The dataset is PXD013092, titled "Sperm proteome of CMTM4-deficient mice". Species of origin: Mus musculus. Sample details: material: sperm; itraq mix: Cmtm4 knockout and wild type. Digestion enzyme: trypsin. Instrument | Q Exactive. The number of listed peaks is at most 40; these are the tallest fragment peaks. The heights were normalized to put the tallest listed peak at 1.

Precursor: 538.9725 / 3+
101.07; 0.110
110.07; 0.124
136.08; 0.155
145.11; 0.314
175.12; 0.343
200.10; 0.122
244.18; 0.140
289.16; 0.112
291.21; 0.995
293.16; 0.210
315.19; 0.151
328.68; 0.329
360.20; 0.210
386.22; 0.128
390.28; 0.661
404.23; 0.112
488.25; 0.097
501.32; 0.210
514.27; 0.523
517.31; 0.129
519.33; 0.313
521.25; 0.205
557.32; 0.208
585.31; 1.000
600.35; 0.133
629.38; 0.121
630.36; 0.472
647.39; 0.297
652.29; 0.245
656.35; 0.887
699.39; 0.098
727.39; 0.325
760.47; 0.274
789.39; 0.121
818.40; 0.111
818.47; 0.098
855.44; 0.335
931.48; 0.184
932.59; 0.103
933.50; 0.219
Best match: [+144.1021]-ASGPGAAAQIQEVK[+144.1021]
Estimated probability: 99%
Mods: an iTRAQ 4-plex tag on the N-terminus and an iTRAQ 4-plex tag on K14 | Molecular formula: C64[13C]6H119N19[15N]2O22 | Monoisotopic mass: 1613.8981 Da | Precursor mass error: -1.5 ppm | Intensity explained: 70% | Cleavages seen: 10 of 13 | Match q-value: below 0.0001 | Source protein: Band 3 anion transport protein (Slc4a1, P04919) | Location: 762-775 | Protein's organism: Mus musculus | Residues whose order the peaks leave open: A1-G3, P4-G5
Labelled peaks: Imm-Q at 101.07, whole tag at 145.11, int. AQ at 200.10, y1 at 291.21, y4-18^2+ at 315.19, b3 at 360.20, y2 at 390.28, y3-18 at 501.32, b5 at 514.27, y3 at 519.33, a6 at 557.32, b6 at 585.31, y4-18 at 629.38, y4-17 at 630.36, y4 at 647.39, b7 at 656.35, a8 at 699.39, b8 at 727.39, y5 at 760.47, b9 at 855.44